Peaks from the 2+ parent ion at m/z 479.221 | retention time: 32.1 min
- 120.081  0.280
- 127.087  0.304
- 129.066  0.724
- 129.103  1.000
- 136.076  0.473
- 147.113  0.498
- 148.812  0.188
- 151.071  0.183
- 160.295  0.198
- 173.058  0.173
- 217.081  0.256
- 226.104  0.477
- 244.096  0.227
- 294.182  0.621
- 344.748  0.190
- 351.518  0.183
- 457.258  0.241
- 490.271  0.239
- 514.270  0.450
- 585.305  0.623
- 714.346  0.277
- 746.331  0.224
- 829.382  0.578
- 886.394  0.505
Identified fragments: 147.113 is y1, 294.182 is y2, 514.270 is y4, 585.305 is y5, 714.346 is y6, 829.382 is y7, 886.394 is y8, 129.066 is b2, 244.096 is b3, 129.103 is y1-18, 173.058 is int(GD), 120.081 is Imm-F, 136.076 is Imm-Y
Interpretation: AGDEAGYFK
Confidence: 99%
Mods: none | Molecular formula: C43H60N10O15 | Calculated monoisotopic mass: 956.4240 Da | Matched intensity: 71% | Bonds covered: 7 of 8 | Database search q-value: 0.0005 | Species: Pogona vitticeps | Precursor neutral mass: 956.427 Da | Order taken from the database: G6-Y7

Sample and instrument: The study's record names Anolis carolinensis and Pogona vitticeps. The study tests whether genes linked to claws (hair keratin homologs and epidermal differentiation complex genes EDYM1 and EDCCs) are expressed as proteins in lizard claws. Claws or claw-bearing toes and skin of the green anole and bearded dragon were compared by shotgun proteomics. The peptides come from proteins digested with trypsin. Fragmentation by HCD; spectra measured on Orbitrap Exploris 480.